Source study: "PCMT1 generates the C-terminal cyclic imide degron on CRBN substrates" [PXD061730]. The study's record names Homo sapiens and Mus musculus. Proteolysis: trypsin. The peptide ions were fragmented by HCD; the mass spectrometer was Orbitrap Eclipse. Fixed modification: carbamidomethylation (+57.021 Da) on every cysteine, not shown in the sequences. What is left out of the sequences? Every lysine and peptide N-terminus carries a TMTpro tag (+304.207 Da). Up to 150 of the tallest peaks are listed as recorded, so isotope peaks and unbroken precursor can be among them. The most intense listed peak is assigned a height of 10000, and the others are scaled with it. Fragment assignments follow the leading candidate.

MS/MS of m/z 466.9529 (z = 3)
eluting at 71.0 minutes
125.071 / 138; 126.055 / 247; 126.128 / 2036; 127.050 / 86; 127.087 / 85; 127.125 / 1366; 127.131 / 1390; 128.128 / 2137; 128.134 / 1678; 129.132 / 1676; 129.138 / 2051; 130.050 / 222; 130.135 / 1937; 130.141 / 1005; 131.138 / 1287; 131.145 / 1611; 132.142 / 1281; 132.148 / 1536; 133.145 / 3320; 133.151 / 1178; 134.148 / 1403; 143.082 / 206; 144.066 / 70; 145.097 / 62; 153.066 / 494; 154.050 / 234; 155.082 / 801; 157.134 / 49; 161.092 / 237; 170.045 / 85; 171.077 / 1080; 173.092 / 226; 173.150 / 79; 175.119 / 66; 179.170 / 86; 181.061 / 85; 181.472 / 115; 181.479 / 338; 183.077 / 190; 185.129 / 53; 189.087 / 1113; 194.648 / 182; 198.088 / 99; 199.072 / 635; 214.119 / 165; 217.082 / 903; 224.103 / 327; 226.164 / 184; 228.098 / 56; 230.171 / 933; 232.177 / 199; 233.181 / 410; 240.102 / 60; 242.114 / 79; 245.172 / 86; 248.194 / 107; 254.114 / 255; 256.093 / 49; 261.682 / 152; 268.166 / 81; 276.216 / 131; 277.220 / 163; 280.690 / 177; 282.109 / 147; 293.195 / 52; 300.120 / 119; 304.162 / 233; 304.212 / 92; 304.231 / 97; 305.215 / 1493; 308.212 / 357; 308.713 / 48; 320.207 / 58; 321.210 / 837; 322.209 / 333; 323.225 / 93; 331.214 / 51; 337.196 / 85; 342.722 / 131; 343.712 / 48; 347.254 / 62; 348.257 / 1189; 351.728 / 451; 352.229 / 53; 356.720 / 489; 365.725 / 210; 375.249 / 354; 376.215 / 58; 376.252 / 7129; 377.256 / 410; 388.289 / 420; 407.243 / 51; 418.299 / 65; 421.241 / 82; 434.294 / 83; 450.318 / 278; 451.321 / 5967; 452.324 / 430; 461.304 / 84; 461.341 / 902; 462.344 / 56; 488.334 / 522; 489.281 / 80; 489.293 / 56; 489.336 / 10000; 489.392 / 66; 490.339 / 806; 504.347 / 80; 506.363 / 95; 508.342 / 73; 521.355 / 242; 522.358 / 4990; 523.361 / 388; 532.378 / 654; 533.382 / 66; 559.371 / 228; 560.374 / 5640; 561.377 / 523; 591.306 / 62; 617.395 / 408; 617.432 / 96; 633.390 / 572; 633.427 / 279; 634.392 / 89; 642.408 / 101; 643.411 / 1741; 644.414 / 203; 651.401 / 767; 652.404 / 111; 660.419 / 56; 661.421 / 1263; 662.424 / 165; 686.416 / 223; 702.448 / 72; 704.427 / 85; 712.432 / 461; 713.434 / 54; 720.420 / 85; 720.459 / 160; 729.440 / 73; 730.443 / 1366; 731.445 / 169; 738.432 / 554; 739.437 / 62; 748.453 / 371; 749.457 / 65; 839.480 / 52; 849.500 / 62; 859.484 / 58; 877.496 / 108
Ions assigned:
126.128,reporter
127.125,reporter
127.131,reporter
128.128,reporter
128.134,reporter
129.132,reporter
129.138,reporter
130.135,reporter
130.141,reporter
131.138,reporter
131.145,reporter
132.142,reporter
132.148,reporter
133.145,reporter
133.151,reporter
134.148,reporter
145.097,AT-CO internal
155.082,AT-H2O internal
157.134,LA-CO internal
161.092,TS-CO internal
171.077,TS-H2O internal
173.092,AT internal
185.129,LA internal
189.087,TS internal
199.072,SE-H2O internal
217.082,SE internal
226.164,y1++
261.682,y2++
305.215,intact tag
348.257,a1
376.252,b1
377.256,b1 13C
434.294,y1-NH3
451.321,y1
452.324,y1 13C
461.341,a2
462.344,a2 13C
489.336,b2
490.339,b2 13C
504.347,y2-H2O
522.358,y2
523.361,y2 13C
532.378,a3
533.382,a3 13C
560.374,b3
561.377,b3 13C
633.390,y3-H2O
633.427,a4
634.392,y3-H2O 13C
643.411,b4-H2O
644.414,b4-H2O 13C
651.401,y3
652.404,y3 13C
661.421,b4
662.424,b4 13C
720.420,y4-H2O
720.459,a5
730.443,b5-H2O
731.445,b5-H2O 13C
738.432,y4
739.437,y4 13C
748.453,b5
749.457,b5 13C
839.480,y5
849.500,a6
859.484,b6-H2O
877.496,b6
Leading candidate: ALATSEAK
How sure: high
Also possible: none
Chemical formula: C49[13C]14H109N11[15N]4O19; Error: -0.5 ppm; Share of listed intensity explained: 85%; Bond coverage: 7 of 7; Order taken from the database: none